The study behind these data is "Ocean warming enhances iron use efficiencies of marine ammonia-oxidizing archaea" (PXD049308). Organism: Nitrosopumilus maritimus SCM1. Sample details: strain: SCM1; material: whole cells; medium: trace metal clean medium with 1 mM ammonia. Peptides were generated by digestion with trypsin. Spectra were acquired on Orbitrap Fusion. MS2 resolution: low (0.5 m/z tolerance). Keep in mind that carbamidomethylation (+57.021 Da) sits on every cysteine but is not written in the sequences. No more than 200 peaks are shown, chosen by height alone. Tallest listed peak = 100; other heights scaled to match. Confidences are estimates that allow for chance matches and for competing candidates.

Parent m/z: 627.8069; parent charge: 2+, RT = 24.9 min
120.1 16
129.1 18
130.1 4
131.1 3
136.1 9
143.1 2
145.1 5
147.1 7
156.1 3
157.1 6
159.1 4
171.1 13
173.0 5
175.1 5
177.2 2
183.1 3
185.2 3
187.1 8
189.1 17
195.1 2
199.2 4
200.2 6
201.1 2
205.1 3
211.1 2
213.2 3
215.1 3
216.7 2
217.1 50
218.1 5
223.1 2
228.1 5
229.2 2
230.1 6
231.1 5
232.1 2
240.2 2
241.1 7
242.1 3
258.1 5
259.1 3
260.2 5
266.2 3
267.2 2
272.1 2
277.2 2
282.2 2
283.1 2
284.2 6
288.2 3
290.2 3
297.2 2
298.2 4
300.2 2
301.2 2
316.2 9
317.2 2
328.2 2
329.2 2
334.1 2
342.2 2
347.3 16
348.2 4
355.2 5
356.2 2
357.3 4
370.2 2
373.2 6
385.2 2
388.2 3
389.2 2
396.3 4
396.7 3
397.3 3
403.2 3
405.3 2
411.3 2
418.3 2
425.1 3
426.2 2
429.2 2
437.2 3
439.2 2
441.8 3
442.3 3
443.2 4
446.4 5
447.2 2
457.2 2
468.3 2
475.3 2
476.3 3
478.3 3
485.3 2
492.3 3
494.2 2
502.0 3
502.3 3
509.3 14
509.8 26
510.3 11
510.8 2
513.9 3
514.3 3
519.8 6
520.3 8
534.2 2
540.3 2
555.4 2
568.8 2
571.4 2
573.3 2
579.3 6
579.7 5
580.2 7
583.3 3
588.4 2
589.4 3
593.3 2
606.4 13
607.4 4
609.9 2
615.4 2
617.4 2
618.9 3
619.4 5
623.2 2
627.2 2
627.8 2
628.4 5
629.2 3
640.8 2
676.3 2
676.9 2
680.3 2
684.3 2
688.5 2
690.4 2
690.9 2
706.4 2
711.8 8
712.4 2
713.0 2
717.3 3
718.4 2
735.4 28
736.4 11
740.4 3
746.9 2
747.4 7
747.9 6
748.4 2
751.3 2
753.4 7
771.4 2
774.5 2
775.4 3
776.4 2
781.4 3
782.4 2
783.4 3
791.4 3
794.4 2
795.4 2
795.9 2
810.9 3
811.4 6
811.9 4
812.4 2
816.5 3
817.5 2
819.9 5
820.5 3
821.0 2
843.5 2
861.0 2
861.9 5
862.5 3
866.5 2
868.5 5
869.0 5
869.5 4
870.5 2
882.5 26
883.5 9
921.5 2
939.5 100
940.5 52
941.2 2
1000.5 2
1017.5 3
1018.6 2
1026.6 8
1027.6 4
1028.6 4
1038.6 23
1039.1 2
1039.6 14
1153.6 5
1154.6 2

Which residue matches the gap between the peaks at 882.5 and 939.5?
Measured gap 57.0 versus residue mass 57.0: a match to glycine (G).

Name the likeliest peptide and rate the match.
* TDVGFECVSIK: very high, 99%

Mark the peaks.
Imm-F 120.1 | y1 147.1 | a2 189.1 | b2-H2O 199.2 | b2 217.1 | y2 260.2 | a3 288.2 | b3-H2O 298.2 | b3 316.2 | y3 347.3 | b4-H2O 355.2 | b4 373.2 | y4 446.4 | y4 13C 447.2 | b5-H2O 502.3 | b5 520.3 | y5-NH3 589.4 | y5 606.4 | y5 13C 607.4 | y6 735.4 | y6 13C 736.4 | b7-H2O 791.4 | y7 882.5 | y7 13C 883.5 | y8-H2O 921.5 | y8 939.5 | y8 13C 940.5 | y9 1038.6 | y10 1153.6 | y10 13C 1154.6

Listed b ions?
b2, b3, b4 and b5.

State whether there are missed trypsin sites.
There are none.